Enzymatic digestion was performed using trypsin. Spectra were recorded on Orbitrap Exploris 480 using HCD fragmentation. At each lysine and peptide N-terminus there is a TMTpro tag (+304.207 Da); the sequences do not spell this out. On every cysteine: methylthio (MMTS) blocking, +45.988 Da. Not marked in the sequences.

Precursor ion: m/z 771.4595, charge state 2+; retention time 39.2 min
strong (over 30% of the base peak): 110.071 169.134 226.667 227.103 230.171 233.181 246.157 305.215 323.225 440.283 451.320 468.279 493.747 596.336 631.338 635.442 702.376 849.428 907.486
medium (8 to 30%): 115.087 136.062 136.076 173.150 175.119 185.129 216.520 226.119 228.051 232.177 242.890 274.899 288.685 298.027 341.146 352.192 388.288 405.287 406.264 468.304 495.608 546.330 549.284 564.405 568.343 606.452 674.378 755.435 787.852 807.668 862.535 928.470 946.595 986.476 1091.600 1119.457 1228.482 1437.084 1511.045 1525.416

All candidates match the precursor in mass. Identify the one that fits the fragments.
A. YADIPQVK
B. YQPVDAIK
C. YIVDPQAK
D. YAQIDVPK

Option B: YQPVDAIK.

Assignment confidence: near certain, 98%
Fragment matches:
136.076: Y immonium
305.215: intact tag
440.283: a1
451.320: y1
468.279: b1
564.405: y2
568.343: a2
596.336: b2
635.442: y3
907.486: b5
946.595: y6
1091.600: b7